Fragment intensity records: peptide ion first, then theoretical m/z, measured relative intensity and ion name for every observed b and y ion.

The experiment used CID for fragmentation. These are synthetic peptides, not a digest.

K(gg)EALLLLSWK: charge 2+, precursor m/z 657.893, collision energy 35
323.700	4.0 y5++
333.192	22.0 y2
372.188	22.0 b2
420.224	83.0 y3
443.225	27.0 b3
448.284	2.0 b7++
472.302	3.0 y8++
491.800	6.0 b8++
533.308	53.0 y4
556.309	29.0 b4
584.840	8.0 b9++
646.392	44.0 y5
669.393	26.0 b5
759.476	47.0 y6
782.477	35.0 b6
872.560	42.0 y7
895.561	58.0 b7
943.598	100.0 y8
982.593	19.0 b8
1072.640	13.0 y9
1168.672	15.0 b9

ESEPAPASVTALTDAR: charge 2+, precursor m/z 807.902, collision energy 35
246.156	7.0 y2
346.124	3.0 b3
361.183	5.0 y3
462.231	13.0 y4
514.214	11.0 b5
551.299	21.0 y11++
575.315	12.0 y5
635.344	60.0 y13++
646.352	10.0 y6
682.304	7.0 b7
699.865	10.0 y14++
743.381	3.0 y15++
747.400	34.0 y7
769.336	4.0 b8
846.468	11.0 y8
868.405	6.0 b9
933.500	21.0 y9
969.452	2.0 b10
1004.537	7.0 y10
1040.490	3.0 b11
1101.590	100.0 y11
1153.573	6.0 b12
1172.627	4.0 y12
1254.621	2.0 b13
1269.680	30.0 y13
1369.648	3.0 b14
1440.685	1.0 b15

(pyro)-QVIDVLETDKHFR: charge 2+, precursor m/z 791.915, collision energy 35
322.187	14.0 y2
324.192	11.0 b3
402.212	2.0 y6++
439.219	84.0 b4
459.246	47.0 y3
466.733	4.0 y7++
523.275	15.0 y8++
538.287	60.0 b5
572.809	100.0 y9++
587.341	83.0 y4
630.323	27.0 y10++
631.325	2.0 b11++
651.371	17.0 b6
686.865	13.0 y11++
702.368	24.0 y5
704.859	2.0 b12++
736.399	2.0 y12++
780.414	5.0 b7
803.416	54.0 y6
881.461	4.0 b8
932.458	88.0 y7
1045.542	89.0 y8
1144.611	9.0 y9
1259.638	7.0 y10
1408.711	9.0 b12

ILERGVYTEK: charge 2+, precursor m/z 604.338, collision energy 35
227.175	4.3 b2
276.155	10.1 y2
377.203	21.7 y3
426.732	15.9 y7++
491.254	7.2 y8++
512.319	11.6 b4
531.285	2.9 b9++
540.266	23.2 y4
547.796	18.8 y9++
569.341	2.9 b5
639.335	1.4 y5
668.409	34.8 b6
696.356	11.6 y6
831.472	49.3 b7
852.457	11.6 y7
932.520	39.1 b8
981.500	14.5 y8
1061.563	100.0 b9
1094.584	2.9 y9

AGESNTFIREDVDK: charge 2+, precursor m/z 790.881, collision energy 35
258.108	3.1 b3
262.140	14.1 y2
345.140	4.7 b4
361.208	39.1 y3
459.183	7.8 b5
476.235	15.6 y4
488.746	3.1 b9++
511.269	1.6 y8++
553.267	54.7 b10++
560.231	6.2 b6
561.793	6.2 y9++
605.278	12.5 y5
610.781	12.5 b11++
618.815	18.8 y10++
660.315	7.8 b12++
662.331	89.1 y11++
707.299	6.2 b7
717.828	18.8 b13++
726.852	25.0 y12++
755.363	29.7 y13++
761.379	59.4 y6
820.384	4.7 b8
874.463	23.4 y7
976.485	18.8 b9
1021.531	28.1 y8
1105.527	26.6 b10
1122.579	18.8 y9
1220.554	100.0 b11
1236.622	7.8 y10
1319.623	53.1 b12
1323.654	3.1 y11
1434.650	54.7 b13
1452.697	10.9 y12

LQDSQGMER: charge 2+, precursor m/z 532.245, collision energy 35
175.119	2.0 y1
242.150	26.0 b2
304.162	6.0 y2
357.177	9.0 b3
435.202	3.0 y3
444.209	4.0 b4
475.703	11.0 y8++
492.223	17.0 y4
572.267	4.0 b5
620.282	8.0 y5
629.289	1.0 b6
707.314	18.0 y6
760.329	2.0 b7
822.341	100.0 y7
889.372	3.0 b8
950.400	2.0 y8